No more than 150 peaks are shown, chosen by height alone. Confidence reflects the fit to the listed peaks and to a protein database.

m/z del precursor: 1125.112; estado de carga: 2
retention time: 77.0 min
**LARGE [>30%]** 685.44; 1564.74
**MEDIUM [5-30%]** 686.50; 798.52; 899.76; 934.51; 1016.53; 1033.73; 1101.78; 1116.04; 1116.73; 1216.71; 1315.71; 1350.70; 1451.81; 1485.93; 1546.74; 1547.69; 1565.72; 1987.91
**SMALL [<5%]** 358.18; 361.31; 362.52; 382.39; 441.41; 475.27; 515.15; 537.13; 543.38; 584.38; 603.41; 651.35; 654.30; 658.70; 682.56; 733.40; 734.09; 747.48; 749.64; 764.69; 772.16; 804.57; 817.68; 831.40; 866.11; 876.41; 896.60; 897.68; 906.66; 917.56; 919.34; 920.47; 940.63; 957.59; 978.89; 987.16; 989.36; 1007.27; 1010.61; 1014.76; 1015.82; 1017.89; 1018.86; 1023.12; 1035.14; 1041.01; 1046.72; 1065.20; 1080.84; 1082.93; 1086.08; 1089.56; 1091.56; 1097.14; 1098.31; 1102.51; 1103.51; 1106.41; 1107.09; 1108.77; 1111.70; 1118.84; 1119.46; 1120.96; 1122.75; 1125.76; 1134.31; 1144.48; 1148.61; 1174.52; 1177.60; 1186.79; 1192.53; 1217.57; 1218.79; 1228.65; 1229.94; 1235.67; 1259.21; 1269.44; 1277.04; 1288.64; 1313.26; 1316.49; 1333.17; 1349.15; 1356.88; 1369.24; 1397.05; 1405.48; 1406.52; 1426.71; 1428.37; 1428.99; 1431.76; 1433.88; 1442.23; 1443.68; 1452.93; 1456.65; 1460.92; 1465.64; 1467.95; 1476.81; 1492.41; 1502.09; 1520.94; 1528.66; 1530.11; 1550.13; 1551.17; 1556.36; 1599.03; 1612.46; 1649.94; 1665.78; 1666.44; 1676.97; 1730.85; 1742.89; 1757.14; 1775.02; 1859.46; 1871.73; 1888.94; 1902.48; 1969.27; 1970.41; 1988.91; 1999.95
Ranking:
* YLNFLLGLVDSDTLPLNVSR - 99%
Chemical formula: C103H165N25O31; Explained intensity: 73%; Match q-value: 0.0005; Measured neutral mass: 2248.209 Da; Residues the ladder does not order: Y1-L6, G7-L8, P15-L16, N17-V18, S19-R20
Peak annotations:
- y4, 475.27
- y6, 685.44
- y7, 798.52
- y8, 899.76
- y9, 1014.76
- y10, 1101.78
- y11, 1216.71
- y12, 1315.71
- y14, 1485.93
- b6, 764.69
- b8, 934.51
- b9, 1033.73
- b10, 1148.61
- b12, 1350.70
- b13, 1451.81
- b14, 1564.74
- b16, 1775.02
- b18, 1987.91
- b8-NH3, 917.56
- b9-NH3, 1016.53
- b14-H2O, 1546.74
- b16-H2O, 1757.14
- prec-H2O^2, 1116.04
- y6 M+1, 686.50
- y9 M+1, 1015.82
- y11 M+1, 1217.57
- b13 M+1, 1452.93
- b14-H2O M+1, 1547.69
- b14 M+1, 1565.72
- b18 M+1, 1988.91

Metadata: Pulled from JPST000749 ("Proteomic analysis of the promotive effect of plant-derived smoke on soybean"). The sample: organism: Glycine max (soybean). Digested with trypsin. Analysis was carried out on LTQ Orbitrap. Fragment masses are of low resolution, good to about 0.5 m/z.